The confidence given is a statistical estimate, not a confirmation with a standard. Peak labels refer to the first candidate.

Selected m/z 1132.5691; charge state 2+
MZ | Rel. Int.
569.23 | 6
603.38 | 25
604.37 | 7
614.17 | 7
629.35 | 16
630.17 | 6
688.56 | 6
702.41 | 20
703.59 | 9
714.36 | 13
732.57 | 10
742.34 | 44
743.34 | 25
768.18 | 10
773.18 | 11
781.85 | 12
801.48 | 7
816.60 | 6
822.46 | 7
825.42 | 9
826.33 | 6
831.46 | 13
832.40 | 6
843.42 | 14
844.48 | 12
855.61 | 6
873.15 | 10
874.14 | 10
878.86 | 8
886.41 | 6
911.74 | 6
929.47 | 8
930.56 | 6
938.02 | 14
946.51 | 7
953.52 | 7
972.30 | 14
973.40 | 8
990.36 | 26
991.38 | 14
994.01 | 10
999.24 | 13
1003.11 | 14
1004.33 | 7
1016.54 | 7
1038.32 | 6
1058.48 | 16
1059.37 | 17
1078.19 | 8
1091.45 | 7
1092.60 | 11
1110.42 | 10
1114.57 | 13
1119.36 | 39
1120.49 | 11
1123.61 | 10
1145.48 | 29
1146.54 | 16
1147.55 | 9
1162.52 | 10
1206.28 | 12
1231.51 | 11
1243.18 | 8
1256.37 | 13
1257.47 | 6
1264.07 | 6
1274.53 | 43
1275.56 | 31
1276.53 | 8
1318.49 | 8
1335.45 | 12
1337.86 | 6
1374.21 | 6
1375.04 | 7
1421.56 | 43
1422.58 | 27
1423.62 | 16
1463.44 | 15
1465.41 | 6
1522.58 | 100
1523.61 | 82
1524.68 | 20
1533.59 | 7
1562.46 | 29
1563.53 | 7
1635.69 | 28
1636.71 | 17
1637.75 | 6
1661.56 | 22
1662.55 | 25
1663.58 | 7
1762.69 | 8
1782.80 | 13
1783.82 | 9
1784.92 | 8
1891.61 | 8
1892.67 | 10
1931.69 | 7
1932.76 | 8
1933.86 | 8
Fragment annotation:
| m/z | ion |
|---|---|
| 603.38 | y5+ |
| 702.41 | y6+ |
| 801.48 | y7+ |
| 929.47 | y8+ |
| 1058.48 | y9+ |
| 1145.48 | y10+ |
| 1274.53 | y11+ |
| 1421.56 | y12+ |
| 1522.58 | y13+ |
| 1635.69 | y14+ |
| 1782.80 | y15+ |
| 1931.69 | y16+ |
| 742.34 | b6+ |
| 843.42 | b7+ |
| 990.36 | b8+ |
| 1119.36 | b9+ |
| 1206.28 | b10+ |
| 1335.45 | b11+ |
| 1463.44 | b12+ |
| 1562.46 | b13+ |
| 781.85 | b13++ |
| 1661.56 | b14+ |
| 831.46 | b14++ |
| 1762.69 | b15+ |
| 1891.61 | b16+ |
| 825.42 | b7-H2O+ |
| 972.30 | b8-H2O+ |
| 1318.49 | b11-NH3+ |
| 1091.45 | a9+ |
| 1059.37 | b18++ or y18-H2O++ |
| 1123.61 | precursor-H2O++ |
| 604.37 | y5+ M+1 |
| 703.59 | y6+ M+1 |
| 743.34 | b6+ M+1 |
| 991.38 | b8+ M+1 |
| 1120.49 | b9+ M+1 |
| 1146.54 | y10+ M+1 |
| 1275.56 | y11+ M+1 |
| 1422.58 | y12+ M+1 |
| 1523.61 | y13+ M+1 |
| 1563.53 | b13+ M+1 |
| 1636.71 | y14+ M+1 |
| 1662.55 | b14+ M+1 |
| 1783.82 | y15+ M+1 |
| 1892.67 | b16+ M+1 |
| 1932.76 | y16+ M+1 |
Interpretation: KGFC(+45.99)FITFESEQVVTELLK
Certainty: 99%
Mods: methylthio (MMTS) blocking on C4
Molecular formula: C104H162N22O30S2
Calculated monoisotopic mass: 2263.1269 Da
Share of listed intensity explained: 67%
Bond coverage: 14 of 18
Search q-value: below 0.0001
Protein: RRM domain-containing protein (BEMITA_LOCUS4238, A0A9P0A3G1)
Location: 163-181

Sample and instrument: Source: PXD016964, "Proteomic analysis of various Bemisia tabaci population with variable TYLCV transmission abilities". The biological material was derived from Bemisia tabaci. Adults ground in liquid nitrogen, TCA-acetone precipitation, urea solubilisation, DTT reduction, MMTS blocking, trypsin digestion, SPE desalting; nanoLC C18 on LTQ Orbitrap Velos, top-10 DDA, triplicate injections with blanks. Conditions of this sample: material: whole adult insects; medium: cotton seedlings. Digestion was done with trypsin. These spectra were measured on LTQ Orbitrap Velos. Fragments were measured at unit resolution, so match them within 0.5 m/z.